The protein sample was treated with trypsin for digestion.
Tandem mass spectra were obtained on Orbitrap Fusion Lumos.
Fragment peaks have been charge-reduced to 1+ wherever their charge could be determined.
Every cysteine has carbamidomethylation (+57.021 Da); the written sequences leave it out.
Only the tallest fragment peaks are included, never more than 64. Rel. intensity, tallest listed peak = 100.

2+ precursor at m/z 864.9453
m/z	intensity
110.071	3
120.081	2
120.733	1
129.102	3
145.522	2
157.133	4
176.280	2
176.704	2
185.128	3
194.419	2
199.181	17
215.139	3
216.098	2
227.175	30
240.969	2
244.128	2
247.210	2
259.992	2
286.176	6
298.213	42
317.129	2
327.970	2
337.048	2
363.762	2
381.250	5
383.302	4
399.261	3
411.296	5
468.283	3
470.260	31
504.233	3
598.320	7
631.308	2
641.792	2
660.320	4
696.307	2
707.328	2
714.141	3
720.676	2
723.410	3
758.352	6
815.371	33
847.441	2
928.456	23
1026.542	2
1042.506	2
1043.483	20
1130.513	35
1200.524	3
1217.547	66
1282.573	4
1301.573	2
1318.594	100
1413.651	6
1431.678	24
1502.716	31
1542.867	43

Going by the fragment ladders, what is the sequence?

The precursor appears at m/z 864.9453 with charge 2+; its neutral mass is 1727.876 Da.

y series | from C-terminus | start H2O + H+ (19.018):
y? 286.176: +267.158 = an unresolved gap
y? 470.260: +184.084 = tentatively P + S, order unknown
y? 598.320: +128.060 = Q
y? 758.352: +160.032 = C(+57.02)
y? 815.371: +57.019 = G
y? 928.456: +113.085 = L/I
y? 1043.483: +115.027 = D
y? 1130.513: +87.030 = S
y? 1217.547: +87.034 = S
y? 1318.594: +101.047 = T
y? 1431.678: +113.084 = L/I
y? 1502.716: +71.038 = A
What remains between the final y ion and the whole peptide (MH+)? 226.17 = maybe L/I + L/I

From a start of one proton (1.007), the b ions read from the N-terminal end:
b2 227.175: +226.168 = maybe L/I + L/I
b3 298.213: +71.038 = A
b4 411.296: +113.083 = L/I

Result: [226.168 Da]ALTSSDLGCQ[184.084 Da][267.158 Da], incomplete where a mass is shown. Mass does not tell L from I, so L stands for either.

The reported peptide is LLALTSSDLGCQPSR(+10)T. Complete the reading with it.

LL accounts for the 226.168 gap (calc. 226.168).
PS accounts for the 184.084 gap (calc. 184.085).
R(+10)T accounts for the 267.158 gap (calc. 267.157).
Whole peptide: calculated 1727.875 Da, measured 1727.876.

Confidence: high, 99%
Marked peaks: 286.176 -> y2, 470.260 -> y4, 598.320 -> y5, 758.352 -> y6, 815.371 -> y7, 928.456 -> y8, 1043.483 -> y9, 1130.513 -> y10, 1217.547 -> y11, 1318.594 -> y12, 1431.678 -> y13, 1502.716 -> y14, 227.175 -> b2, 298.213 -> b3, 411.296 -> b4, 1200.524 -> y11-NH3, 1301.573 -> y12-NH3, 199.181 -> a2, 383.302 -> a4, 157.133 -> internal-LA-CO, 185.128 -> internal-LA, 215.139 -> internal-LT, 399.261 -> internal-LALT